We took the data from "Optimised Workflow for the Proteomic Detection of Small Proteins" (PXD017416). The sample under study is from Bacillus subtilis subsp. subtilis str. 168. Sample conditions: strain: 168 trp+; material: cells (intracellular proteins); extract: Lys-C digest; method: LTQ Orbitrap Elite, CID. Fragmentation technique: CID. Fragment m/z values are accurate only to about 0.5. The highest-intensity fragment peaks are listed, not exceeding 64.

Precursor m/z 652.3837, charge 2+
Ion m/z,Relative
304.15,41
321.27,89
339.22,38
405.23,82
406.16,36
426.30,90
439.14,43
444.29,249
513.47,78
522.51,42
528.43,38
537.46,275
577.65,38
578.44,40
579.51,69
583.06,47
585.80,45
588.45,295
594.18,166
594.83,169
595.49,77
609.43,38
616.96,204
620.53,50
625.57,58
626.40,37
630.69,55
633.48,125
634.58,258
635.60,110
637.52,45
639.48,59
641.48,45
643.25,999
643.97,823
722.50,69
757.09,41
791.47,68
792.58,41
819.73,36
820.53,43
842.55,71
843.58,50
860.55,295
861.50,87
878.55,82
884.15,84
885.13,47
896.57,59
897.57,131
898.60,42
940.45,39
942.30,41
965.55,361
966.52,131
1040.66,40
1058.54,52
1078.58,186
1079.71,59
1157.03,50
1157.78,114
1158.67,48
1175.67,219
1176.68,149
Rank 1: KPISSFSIPTVK
Match probability: 99%
Lower-ranked matches: none
Mods: none; Molecular formula: C61H102N14O17; Monoisotopic mass: 1302.7547 Da; Error: -1.4 ppm; Backbone bonds with an ion: 8 of 11; Observed mass: 1302.753 Da; Residues whose order the peaks leave open: F6-I8, P9-T10
Matched peaks: 321.27 -> b3-H2O, 339.22 -> b3, 426.30 -> b4, 444.29 -> y4, 588.45 -> y11^2, 643.25 -> p-H2O^2, 791.47 -> y7, 792.58 -> y7 iso1, 842.55 -> b8-H2O, 860.55 -> b8, 878.55 -> y8, 940.45 -> b9-NH3, 965.55 -> y9, 966.52 -> y9 iso1, 1040.66 -> b10-H2O, 1058.54 -> b10, 1078.58 -> y10, 1079.71 -> y10 iso1, 1157.78 -> b11, 1175.67 -> y11, 1176.68 -> y11 iso1